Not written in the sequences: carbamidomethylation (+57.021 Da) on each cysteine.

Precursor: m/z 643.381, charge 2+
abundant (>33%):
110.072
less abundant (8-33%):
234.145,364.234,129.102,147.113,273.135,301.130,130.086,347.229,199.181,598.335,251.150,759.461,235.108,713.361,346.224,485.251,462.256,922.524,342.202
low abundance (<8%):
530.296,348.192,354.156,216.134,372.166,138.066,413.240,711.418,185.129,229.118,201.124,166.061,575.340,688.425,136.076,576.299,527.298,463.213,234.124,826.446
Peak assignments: 147.113 = y1, 234.145 = y2, 347.229 = y3, 462.256 = y4, 575.340 = y5, 688.425 = y6, 759.461 = y7, 922.524 = y8, 530.296 = y9++, 364.234 = b3, 527.298 = b4, 598.335 = b5, 711.418 = b6, 129.102 = y1-H2O, 130.086 = y1-NH3, 216.134 = y2-H2O, 346.224 = b3-H2O, 199.181 = a2, 185.129 = internal AL, 201.124 = internal LS, 229.118 = internal ID, 235.108 = internal YA, 251.150 = internal LH, 273.135 = internal HY-CO, 301.130 = internal HY, 342.202 = internal LID, 348.192 = internal YAL, 372.166 = internal HYA, 413.240 = internal ALID, 485.251 = internal LHYA, 110.072 = imm H, 136.076 = imm Y
Matches: {"LLHYALIDLSK": "very strong, 99%"}
Calculated mass: 1284.7442 Da | Intensity explained: 91% | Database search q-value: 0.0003 | Residues the ladder does not order: none

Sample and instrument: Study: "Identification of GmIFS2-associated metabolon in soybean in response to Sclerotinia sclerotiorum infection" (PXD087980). Sample origin: Glycine max. The sample: strain: Williams 82; material: stem; genotype: GmIFS2-YFP transgenic; treatment: Sclerotinia sclerotiorum infection; extract: anti-GFP co-immunoprecipitation. Cleaved with trypsin. MS used: Q Exactive.